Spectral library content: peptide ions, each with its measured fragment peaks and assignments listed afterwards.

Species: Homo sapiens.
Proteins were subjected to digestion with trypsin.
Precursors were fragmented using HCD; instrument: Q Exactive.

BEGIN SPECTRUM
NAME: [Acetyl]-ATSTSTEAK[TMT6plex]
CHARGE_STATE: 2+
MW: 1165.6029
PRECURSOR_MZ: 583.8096
Mass	height	label
447.313	100.0	y2+
230.170	88.3	tag ion
376.276	71.6	y1+
576.355	51.3	y3+
284.124	51.0	b3-H2O+
248.181	50.2
764.436	45.3	y5+
677.403	41.8	y4+
266.113	39.8
171.076	37.2
197.092	36.9	b2-H2O+
175.119	32.5
215.103	24.9	b2+
367.160	23.9
400.230	17.0
544.279	16.1
385.171	15.8	b4-H2O+
254.114	13.8
256.129	13.2
516.799	13.1
558.345	11.3	y3-H2O+
153.066	7.2
383.203	7.1
728.416	6.5
865.487	6.5	y6+
516.297	6.4
240.098	6.1
158.092	6.0
161.092	5.9
272.124	5.9
635.859	5.8
344.212	5.8
186.153	5.6
143.082	5.5
551.815	5.4
188.160	5.3
212.103	5.2
303.177	5.1
230.181	5.1
136.076	4.8
END SPECTRUM
Certainty: high